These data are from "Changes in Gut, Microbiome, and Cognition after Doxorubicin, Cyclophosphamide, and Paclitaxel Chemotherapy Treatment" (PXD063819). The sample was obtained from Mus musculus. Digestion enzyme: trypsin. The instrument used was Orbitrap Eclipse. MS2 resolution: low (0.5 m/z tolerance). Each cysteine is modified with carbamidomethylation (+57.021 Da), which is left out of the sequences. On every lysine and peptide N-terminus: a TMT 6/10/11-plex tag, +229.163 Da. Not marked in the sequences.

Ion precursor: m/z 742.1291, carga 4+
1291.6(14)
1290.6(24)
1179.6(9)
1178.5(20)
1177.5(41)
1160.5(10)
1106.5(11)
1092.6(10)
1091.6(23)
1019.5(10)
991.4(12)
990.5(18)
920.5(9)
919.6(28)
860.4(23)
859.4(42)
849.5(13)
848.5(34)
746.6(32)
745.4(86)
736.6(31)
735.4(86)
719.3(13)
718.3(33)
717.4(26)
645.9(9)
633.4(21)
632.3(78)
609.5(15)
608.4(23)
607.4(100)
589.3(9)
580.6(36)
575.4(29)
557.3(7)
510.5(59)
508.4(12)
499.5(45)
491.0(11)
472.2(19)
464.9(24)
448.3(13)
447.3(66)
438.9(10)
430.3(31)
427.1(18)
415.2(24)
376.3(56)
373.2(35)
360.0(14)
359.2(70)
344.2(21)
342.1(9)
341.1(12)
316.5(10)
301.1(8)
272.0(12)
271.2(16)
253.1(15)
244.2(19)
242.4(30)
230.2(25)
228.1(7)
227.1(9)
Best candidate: NACGINCSALLQDDITAAIQCAK - firm, 99%
Modified residues: only the fixed ones; Chemical formula: C117[13C]8H211N33[15N]2O41S3; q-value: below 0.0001; Order taken from the database: L11-Q12, D13-I15
Fragment annotation: 344.2 -> b1 | 373.2 -> b5^2 | 376.3 -> y1 | 415.2 -> b2 | 430.3 -> y2-17 or b6^2 | 447.3 -> y2 | 448.3 -> y2 iso1 | 557.3 -> b3-18 | 575.4 -> b3 | 589.3 -> y3-18 or b9^2 | 607.4 -> y3 | 608.4 -> y3 iso1 | 632.3 -> b4 | 633.4 -> b4 iso1 | 645.9 -> b10^2 | 717.4 -> y4-18 or a5 | 718.3 -> y11^2 | 735.4 -> y4 | 736.6 -> y4 iso1 | 745.4 -> b5 | 746.6 -> b5 iso1 | 848.5 -> y5 | 849.5 -> y5 iso1 | 859.4 -> b6 | 860.4 -> b6 iso1 | 919.6 -> y6 | 920.5 -> y6 iso1 | 990.5 -> y7 | 991.4 -> y7 iso1 | 1019.5 -> b7 | 1091.6 -> y8 | 1092.6 -> y8 iso1 | 1106.5 -> b8 | 1160.5 -> b9-17 | 1177.5 -> b9 | 1178.5 -> b9 iso1 | 1290.6 -> b10 | 1291.6 -> b10 iso1